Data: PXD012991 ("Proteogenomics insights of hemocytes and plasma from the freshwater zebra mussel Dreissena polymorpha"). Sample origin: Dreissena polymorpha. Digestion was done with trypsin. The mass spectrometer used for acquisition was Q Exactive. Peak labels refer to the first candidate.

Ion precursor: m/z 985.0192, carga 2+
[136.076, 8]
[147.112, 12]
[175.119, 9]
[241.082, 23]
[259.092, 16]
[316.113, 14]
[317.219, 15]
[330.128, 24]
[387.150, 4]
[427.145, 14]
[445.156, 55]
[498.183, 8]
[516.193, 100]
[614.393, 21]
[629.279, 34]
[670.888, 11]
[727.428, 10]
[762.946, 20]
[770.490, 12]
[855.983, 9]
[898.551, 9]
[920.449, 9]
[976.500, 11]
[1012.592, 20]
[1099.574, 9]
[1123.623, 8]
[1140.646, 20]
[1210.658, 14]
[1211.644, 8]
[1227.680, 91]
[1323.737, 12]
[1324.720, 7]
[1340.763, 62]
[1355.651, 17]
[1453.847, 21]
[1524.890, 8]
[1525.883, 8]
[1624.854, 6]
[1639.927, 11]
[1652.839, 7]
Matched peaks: 147.112 y1; 317.219 y3; 614.393 y6; 770.490 y7; 898.551 y8; 1012.592 y9; 1140.646 y10; 1227.680 y11; 1340.763 y12; 670.888 y12²⁺; 1453.847 y13; 727.428 y13²⁺; 1524.890 y14; 762.946 y14²⁺; 1639.927 y15; 855.983 y16²⁺; 259.092 b2; 330.128 b3; 445.156 b4; 516.193 b5; 629.279 b6; 1355.651 b12; 1652.839 b15; 1123.623 y10-NH3; 1210.658 y11-NH3; 1323.737 y12-NH3; 241.082 b2-H2O; 427.145 b4-H2O; 498.183 b5-H2O; 976.500 precursor-NH3²⁺; 316.113 internal EAD; 387.150 internal EADA; 1525.883 y14 iso1
Candidates:
#1 [Acetyl]-SEADALLSQNQRPSIGLK, very strong
Mods: acetylation on the N-terminus
Monoisotopic mass: 1968.0276 Da
Mass error: -1.9 ppm
Explained intensity: 93%
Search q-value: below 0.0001
Residues whose order the peaks leave open: S1-E2, P13-I15, G16-L17